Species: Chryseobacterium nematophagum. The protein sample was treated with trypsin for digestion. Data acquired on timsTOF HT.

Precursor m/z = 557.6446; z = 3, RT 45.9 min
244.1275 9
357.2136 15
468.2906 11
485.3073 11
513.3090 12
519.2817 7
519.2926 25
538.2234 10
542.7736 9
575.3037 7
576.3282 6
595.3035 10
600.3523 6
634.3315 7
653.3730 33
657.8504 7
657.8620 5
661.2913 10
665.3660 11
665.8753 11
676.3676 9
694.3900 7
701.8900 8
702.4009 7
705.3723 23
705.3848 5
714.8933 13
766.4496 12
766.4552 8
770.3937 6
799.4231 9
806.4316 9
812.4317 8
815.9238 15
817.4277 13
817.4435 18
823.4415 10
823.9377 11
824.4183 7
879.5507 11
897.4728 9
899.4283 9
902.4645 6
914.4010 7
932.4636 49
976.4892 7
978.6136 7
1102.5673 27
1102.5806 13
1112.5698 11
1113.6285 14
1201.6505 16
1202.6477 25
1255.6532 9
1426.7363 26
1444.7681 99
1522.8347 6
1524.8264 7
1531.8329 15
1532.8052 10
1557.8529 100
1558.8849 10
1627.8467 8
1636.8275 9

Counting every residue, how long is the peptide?
It has 14 residues.

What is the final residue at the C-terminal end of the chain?
Residue: lysine (K).

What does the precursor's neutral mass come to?
M = (m/z − 1.00728) × 3 = 1669.912 Da.

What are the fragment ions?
[(468.29, "y4"), (817.43, "y6 +YW"), (932.46, "y7 +N(+0.98)"), (1102.57, "y9 +GI"), (1201.65, "y10 +V"), (665.37, "y11 2+ +K"), (1444.77, "y12 +D"), (1557.85, "y13 +L"), (694.39, "b12 2+"), (1524.83, "b13 +H"), (1426.74, "y12-H2O"), (357.21, "internal LDK")]

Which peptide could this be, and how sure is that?
  ILDKVGIN(+0.98)YWLAHK | 99%

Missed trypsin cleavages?
Cleavage was missed after K4, for a total of 1.

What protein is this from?
Alpha-lactalbumin (LALBA, P00711, Bos taurus), residues 114 to 127.

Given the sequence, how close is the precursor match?
Theoretical m/z = 557.6470, thus error = -4.3 ppm.